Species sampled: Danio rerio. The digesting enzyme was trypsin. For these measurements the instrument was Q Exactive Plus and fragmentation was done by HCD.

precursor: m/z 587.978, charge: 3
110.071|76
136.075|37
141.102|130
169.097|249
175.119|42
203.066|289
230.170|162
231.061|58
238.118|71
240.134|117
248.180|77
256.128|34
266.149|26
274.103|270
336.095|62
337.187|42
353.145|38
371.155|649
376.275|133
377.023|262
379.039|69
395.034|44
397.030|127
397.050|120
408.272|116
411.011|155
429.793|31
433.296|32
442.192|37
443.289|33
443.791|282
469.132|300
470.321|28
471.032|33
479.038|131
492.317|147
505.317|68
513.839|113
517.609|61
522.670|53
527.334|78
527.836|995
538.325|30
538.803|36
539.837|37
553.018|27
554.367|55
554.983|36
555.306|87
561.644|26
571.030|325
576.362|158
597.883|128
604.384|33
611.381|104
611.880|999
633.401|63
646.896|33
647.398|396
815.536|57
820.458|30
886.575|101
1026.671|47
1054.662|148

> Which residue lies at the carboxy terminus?
D = aspartate.

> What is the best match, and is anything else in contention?
[TMT6plex]-K[TMT6plex]VEAPAPAAPAS[Phospho]D
Match probability: 99%
Could also be: nothing close

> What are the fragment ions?
internal AP-CO (141.102), internal AP (169.097), y2-H3PO4 (203.066), intact tag (230.170), internal APA (240.134), internal PAP (266.149), y3-H3PO4 (274.103), internal PAS[Phospho] (336.095), internal APAP (337.187), y4-H3PO4 (371.155), b3²⁺ (408.272), y5-H3PO4 (442.192), b4²⁺ (443.791), y4 (469.132), b5²⁺ (492.317), b6²⁺ (527.836), b7²⁺ (576.362), b8²⁺ (611.880), b9²⁺ (647.398), b3 (815.536), b4 (886.575), a6 (1026.671), b6 (1054.662)

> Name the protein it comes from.
Eukaryotic translation initiation factor 5B (eif5b, A0A8M1QHW9), residues 129 to 141.